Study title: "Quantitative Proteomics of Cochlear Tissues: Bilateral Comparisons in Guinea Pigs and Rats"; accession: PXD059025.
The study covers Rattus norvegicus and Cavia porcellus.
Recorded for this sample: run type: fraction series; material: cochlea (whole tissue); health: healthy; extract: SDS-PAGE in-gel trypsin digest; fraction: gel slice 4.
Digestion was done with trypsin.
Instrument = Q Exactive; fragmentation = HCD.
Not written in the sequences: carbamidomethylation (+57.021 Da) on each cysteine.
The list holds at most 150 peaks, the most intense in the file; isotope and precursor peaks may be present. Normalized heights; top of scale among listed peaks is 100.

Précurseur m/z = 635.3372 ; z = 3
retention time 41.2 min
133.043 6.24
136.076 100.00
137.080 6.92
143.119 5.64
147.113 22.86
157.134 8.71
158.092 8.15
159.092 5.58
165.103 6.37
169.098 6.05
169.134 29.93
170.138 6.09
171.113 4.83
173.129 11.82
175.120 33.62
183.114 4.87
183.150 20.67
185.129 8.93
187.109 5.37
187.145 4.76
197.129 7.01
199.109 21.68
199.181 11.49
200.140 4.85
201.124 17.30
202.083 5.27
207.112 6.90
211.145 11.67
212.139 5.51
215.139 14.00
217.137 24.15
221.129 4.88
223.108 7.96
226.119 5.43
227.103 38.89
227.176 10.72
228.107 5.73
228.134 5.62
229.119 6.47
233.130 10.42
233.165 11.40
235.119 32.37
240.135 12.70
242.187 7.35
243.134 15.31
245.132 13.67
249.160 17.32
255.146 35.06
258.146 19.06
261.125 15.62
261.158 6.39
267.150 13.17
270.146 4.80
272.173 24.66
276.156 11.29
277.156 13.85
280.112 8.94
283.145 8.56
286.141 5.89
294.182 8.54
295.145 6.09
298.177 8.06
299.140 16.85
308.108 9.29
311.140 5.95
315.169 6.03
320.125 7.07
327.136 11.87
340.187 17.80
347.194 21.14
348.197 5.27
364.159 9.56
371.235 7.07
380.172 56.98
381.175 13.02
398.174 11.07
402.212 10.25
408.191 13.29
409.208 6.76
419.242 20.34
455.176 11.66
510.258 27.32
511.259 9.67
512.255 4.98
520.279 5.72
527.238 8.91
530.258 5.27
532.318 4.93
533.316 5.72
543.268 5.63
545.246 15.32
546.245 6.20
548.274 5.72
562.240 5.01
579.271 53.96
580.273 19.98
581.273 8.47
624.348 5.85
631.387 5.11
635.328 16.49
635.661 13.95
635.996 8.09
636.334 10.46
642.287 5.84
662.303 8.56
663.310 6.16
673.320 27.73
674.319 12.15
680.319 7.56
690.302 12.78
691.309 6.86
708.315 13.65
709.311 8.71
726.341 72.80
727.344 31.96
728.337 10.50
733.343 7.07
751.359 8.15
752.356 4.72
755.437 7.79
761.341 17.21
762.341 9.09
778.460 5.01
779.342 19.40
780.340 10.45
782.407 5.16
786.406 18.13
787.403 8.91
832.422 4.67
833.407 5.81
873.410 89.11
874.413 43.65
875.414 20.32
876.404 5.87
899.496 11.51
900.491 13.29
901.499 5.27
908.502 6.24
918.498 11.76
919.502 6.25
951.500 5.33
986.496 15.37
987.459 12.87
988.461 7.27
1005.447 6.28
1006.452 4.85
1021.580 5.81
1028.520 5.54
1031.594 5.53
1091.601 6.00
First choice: LKEPISSYIFFCFPR [almost certain, 99%]
Modifications: only the fixed ones
Elemental formula: C92H134N20O22S
Theoretical neutral mass: 1902.9702 Da
Explained intensity: 36%
Backbone bonds with an ion: 10 of 14
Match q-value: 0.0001
Neutral mass: 1902.990 Da
Order not fixed by the main ion series: L1-K2, P4-S7
Ion assignments:
- imm(C(cam)), 133.043
- imm(Y), 136.076
- imm(Y) isotope, 137.080
- y1-17, 158.092
- y1, 175.120
- b2, 242.187
- y2-17, 255.146
- y2, 272.173
- internal-PIS, 298.177
- internal-EPI, 340.187
- b3, 371.235
- y3-17, 402.212
- y3, 419.242
- internal-FFC, 455.176
- internal-SYIF, 511.259
- internal-PISSY, 548.274
- y4, 579.271
- y4 isotope, 580.273
- y4 2nd isotope, 581.273
- y5, 726.341
- y5 isotope, 727.344
- b7, 755.437
- y6, 873.410
- y6 isotope, 874.413
- y6 2nd isotope, 875.414
- b8-18, 900.491
- b8-18 isotope, 901.499
- b8, 918.498
- b8 isotope, 919.502
- y7, 986.496
Probable co-eluting peptide: HPYFYAPELLYYAEK (3+), giving y1 147.113, b2 235.119, y2 276.156, y3 347.194, y4 510.258, y5 673.320, b5 708.315, y6 786.406, b7 876.404, y7 899.496, b8 1005.447